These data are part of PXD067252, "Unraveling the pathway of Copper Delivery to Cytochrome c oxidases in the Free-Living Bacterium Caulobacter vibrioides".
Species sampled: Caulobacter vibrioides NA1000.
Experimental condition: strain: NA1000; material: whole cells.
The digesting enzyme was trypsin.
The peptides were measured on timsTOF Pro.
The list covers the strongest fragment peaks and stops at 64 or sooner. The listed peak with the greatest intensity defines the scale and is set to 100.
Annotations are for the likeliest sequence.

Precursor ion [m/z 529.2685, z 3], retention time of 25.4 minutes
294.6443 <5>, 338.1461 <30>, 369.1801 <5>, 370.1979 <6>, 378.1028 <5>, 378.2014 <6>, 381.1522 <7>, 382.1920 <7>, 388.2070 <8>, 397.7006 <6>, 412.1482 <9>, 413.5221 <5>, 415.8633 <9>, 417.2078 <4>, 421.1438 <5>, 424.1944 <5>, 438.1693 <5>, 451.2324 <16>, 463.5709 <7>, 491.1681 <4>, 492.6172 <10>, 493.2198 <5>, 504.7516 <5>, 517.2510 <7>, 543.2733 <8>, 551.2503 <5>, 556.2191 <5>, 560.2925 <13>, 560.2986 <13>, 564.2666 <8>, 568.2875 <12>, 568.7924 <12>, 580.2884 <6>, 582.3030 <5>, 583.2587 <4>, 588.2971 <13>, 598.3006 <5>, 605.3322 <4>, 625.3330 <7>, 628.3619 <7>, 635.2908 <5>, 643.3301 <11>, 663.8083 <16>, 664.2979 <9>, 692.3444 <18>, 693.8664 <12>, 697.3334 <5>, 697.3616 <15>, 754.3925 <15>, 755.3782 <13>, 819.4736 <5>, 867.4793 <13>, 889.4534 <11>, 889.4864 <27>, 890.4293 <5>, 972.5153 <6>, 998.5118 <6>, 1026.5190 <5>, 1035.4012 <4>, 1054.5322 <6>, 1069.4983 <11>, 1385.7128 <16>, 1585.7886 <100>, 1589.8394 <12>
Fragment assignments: b5²⁺ = 294.64 | b3 = 338.15 | y7-NH3²⁺ = 369.18 | internal HQD = 381.15 | internal LHM = 382.19 | internal HLH = 388.21 | b4 = 451.23 | b9-H2O²⁺ = 504.75 | internal EHLH = 517.25 | y5-NH3 = 543.27 | a5 = 560.29 | y5 = 560.30 | y10²⁺ = 568.29 | y10²⁺ iso1 = 568.79 | b5 = 588.30 | b11²⁺ = 635.29 | b12²⁺ = 663.81 | y6 = 697.36 | y7 = 754.39 | y8 = 867.48 | y9 = 998.51 | y12 = 1385.71 | precursor = 1585.79
Shortlist: {"AEHLHMLGHQDGLK": "99%"}
Modified residues: none; Elemental formula: C68H108N22O20S; Monoisotopic mass: 1584.7831 Da; Explained intensity: 53%; Cleavages seen: 10 of 13; Protein: Cytochrome c biogenesis ATP-binding export protein CcmA (ccmA, Q9A298); Protein positions: 77-90; Species: Caulobacter vibrioides; Measured neutral mass: 1584.784 Da